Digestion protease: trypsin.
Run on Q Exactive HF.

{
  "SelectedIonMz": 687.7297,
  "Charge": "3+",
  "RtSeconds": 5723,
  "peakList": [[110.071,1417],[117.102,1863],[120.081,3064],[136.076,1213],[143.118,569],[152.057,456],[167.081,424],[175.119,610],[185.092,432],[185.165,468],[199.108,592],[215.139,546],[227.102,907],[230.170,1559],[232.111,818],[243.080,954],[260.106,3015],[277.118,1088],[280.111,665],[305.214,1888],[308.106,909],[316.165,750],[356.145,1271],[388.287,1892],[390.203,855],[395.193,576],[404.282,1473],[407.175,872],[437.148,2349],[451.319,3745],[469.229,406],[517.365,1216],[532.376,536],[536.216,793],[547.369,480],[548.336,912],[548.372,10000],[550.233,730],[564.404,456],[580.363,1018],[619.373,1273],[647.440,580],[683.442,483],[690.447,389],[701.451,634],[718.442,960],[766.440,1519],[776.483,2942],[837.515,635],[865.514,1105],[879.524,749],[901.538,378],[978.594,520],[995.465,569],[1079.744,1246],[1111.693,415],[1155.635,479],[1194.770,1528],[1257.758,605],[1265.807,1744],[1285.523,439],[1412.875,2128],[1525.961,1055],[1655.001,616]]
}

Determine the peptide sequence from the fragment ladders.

In neutral form, the 3+ precursor at m/z 687.7297 has a mass of 2060.167 Da.

Start at 19.018 (water plus a proton) and follow the y series from the C-terminus:
y1 451.319: +432.301 = K(+304.21)
y2 548.372: +97.053 = P
y3 647.440: +99.068 = V
y4 1079.744: +432.304 = K(+304.21)
y5 1194.770: +115.026 = D
y6 1265.807: +71.037 = A
y7 1412.875: +147.068 = F
y8 1525.961: +113.086 = L/I
y9 1655.001: +129.040 = E
Beyond the last y ion, up to the whole peptide (MH+): 406.17 = an open gap

b series from the N-terminal end, starting value H+ (1.007):
b2 260.106: +259.099 = a gap consistent with C(+57.02) + V, or M + Q
b3 407.175: +147.069 = F
b4 536.216: +129.041 = E

Result: (259.099 Da)FELFADK(tmtpro)VPK(tmtpro), incomplete where a mass is shown. I and L are not distinguished.

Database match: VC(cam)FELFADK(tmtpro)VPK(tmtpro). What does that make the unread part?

VC(cam) weighs 259.099, for the gap of 259.099.
The peptide's calculated mass is 2060.163 Da.

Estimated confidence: 99%
Fragment assignments:
mz,ion
120.081,immonium F
232.111,a2
260.106,b2
277.118,internal FE
280.111,internal C(cam)F-CO
305.214,whole tag
308.106,internal C(cam)F
390.203,internal FEL
407.175,b3
437.148,internal C(cam)FE
451.319,y1
532.376,internal K(tmtpro)V
536.216,b4
548.336,internal DK(tmtpro)
548.372,y2
550.233,internal C(cam)FEL
619.373,internal ADK(tmtpro)
647.440,y3
718.442,internal ADK(tmtpro)V
766.440,internal FADK(tmtpro)
901.538,y10++
1079.744,y4
1194.770,y5
1265.807,y6
1412.875,y7
1525.961,y8
1655.001,y9